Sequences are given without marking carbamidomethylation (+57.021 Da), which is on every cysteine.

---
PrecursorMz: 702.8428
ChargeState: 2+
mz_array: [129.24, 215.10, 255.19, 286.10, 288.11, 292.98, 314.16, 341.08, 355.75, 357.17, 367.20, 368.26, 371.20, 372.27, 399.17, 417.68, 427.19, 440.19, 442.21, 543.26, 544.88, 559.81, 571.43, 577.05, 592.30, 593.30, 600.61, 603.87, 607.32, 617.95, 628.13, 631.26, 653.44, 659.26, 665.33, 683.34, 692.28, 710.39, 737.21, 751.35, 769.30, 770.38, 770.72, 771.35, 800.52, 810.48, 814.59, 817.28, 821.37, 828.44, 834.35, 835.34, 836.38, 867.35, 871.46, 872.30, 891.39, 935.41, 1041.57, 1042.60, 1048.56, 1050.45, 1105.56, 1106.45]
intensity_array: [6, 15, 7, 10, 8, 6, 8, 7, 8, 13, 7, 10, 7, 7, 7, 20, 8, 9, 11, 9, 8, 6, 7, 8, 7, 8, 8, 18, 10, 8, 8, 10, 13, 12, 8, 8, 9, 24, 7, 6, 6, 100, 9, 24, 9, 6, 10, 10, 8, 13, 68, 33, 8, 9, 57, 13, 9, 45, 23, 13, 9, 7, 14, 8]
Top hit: ADLGLTPSQM[Oxidation]AER
Confidence in the match: 90%
Not ruled out: none
Mods: oxidation on M10
Formula: C57H97N17O22S
Monoisotopic mass: 1403.6715 Da
Intensity explained: 28%
Backbone bonds with an ion: 4 of 12
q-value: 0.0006
Protein match: 1-deoxy-D-xylulose-5-phosphate synthase (dxs, Q10ZY2)
Position in protein: 609-621
Peak annotations: y7+ (834.35), y7++ (417.68), y8+ (935.41), y9+ (1048.56), y10+ (1105.56), b4+ (357.17), b6+ (571.43), y2-H2O+ (286.10), y7-NH3+ (817.28), a5+ (442.21), y7+ M+1 (835.34), y10+ M+1 (1106.45)

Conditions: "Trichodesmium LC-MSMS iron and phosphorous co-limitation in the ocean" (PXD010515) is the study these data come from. The sample was sourced from Trichodesmium erythraeum IMS101. Conditions of this sample: strain: IMS101. Cleaved with trypsin. Analysis was carried out on Orbitrap Fusion. Expect fragment mass errors of up to 0.5 m/z.